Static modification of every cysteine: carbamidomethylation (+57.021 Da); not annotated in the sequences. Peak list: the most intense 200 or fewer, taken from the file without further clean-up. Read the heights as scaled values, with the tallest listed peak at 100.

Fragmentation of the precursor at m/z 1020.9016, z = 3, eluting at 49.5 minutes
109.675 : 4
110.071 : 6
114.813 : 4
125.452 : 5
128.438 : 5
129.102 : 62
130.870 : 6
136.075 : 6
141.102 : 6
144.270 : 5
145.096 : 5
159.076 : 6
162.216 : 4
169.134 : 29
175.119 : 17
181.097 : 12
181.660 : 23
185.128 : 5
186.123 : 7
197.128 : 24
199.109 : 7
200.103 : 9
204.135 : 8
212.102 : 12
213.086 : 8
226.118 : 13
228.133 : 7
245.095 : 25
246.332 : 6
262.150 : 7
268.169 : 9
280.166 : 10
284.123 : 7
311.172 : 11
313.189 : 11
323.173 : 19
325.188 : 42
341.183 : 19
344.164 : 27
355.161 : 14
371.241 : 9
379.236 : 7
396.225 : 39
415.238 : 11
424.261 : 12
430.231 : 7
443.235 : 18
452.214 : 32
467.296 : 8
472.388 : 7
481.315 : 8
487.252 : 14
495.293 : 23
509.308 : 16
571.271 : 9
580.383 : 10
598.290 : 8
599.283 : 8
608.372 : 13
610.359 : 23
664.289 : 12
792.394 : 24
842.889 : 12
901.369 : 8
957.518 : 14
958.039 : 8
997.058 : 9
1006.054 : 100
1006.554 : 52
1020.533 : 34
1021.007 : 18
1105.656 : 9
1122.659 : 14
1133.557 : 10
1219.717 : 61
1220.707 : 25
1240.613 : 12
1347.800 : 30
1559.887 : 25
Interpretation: VPVQALPM(+15.99)VVPPQEPDKPPANLAATLPVR
Chance of being right: 90%
Chemical formula: C139H230N36O39S | Theoretical neutral mass: 3059.6842 Da | Precursor error: -0.4 ppm | Intensity explained: 58% | Organism: Mus musculus | Order not fixed by the main ion series: V1-P2, V3-Q4, P7-V10, P12-E14, P15-D16, P19-L26, P27-V28
Peak annotations: {"175.119": "y1", "371.241": "y3", "186.123": "y3(2+)", "1122.659": "y11", "1219.717": "y12", "610.359": "y12(2+)", "1347.800": "y13", "1559.887": "y15", "957.518": "y18(2+)", "1006.054": "y19(2+)", "197.128": "b2", "424.261": "b4", "495.293": "b5", "608.372": "b6", "467.296": "y4-NH3", "1105.656": "y11-NH3", "997.058": "y19-H2O(2+)", "169.134": "a2", "580.383": "a6", "313.189": "internal QAL", "323.173": "internal PPQ", "325.188": "internal PVQ", "341.183": "internal PDK", "344.164": "internal PM(+15.99)V", "355.161": "internal PQE", "396.225": "internal PVQA", "443.235": "internal PM(+15.99)VV", "452.214": "internal PPQE", "509.308": "internal PVQAL", "664.289": "internal PPQEPD", "1006.554": "y19(2+)+i"}

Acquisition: Species sampled: Mus musculus. Sample conditions: material: keratinocytes; genotype: Cre-inducible TurboID-MAP3K1 transgenic. Cleavage enzyme: trypsin. MS/MS on Orbitrap Eclipse, fragmentation by HCD.